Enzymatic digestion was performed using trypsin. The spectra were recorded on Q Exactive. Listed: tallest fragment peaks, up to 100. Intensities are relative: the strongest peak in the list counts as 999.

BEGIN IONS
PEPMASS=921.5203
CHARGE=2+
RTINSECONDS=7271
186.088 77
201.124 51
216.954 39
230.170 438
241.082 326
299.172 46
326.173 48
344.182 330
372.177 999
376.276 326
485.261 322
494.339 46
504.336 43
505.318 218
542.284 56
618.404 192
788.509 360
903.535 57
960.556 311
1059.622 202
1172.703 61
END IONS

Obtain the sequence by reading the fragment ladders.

Precursor m/z 921.5203 at 2+ works out to 1841.026 Da neutral mass.

y-ion ladder, read starting at the C-terminus, from H2O plus a proton (19.018):
y1 376.276: +357.258 = K(+229.16)
y2 505.318: +129.042 = E
y3 618.404: +113.086 = L/I
y5 788.509: +170.105 = a gap consistent with A + V, or G + L/I
y6 903.535: +115.026 = D
y7 960.556: +57.021 = G
y8 1059.622: +99.066 = V
y9 1172.703: +113.081 = L/I
Delta mass, final y ion to intact peptide (MH+): 669.33 = an open gap

Take a proton (1.007) as the start and read the b series from the N-terminus:
b? 372.177: +371.170 = an open gap
b? 485.261: +113.084 = L/I
b? 542.284: +57.023 = G

Joining the ladders at b 542.284 and y 1172.703: 128.05 = Q

So far the sequence reads <gap 371.170>LGQLVGD<gap 170.105>LEK[TMT6plex], with masses in place of the unread parts. L stands for leucine or isoleucine, which have the same mass.

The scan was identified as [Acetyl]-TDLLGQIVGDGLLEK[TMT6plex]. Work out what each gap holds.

371.170 = [Acetyl]-TDL (calculated 371.169)
170.105 = GL (calculated 170.106)
The peptide's calculated mass is 1841.035 Da.

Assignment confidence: 0.99
Peak annotations: 376.276 y1, 505.318 y2, 618.404 y3, 788.509 y5, 903.535 y6, 960.556 y7, 1059.622 y8, 1172.703 y9, 372.177 b3, 485.261 b4, 542.284 b5, 241.082 b2-18, 344.182 a3, 186.088 int. GQ, 299.172 int. LGQ, 230.170 cleaved tag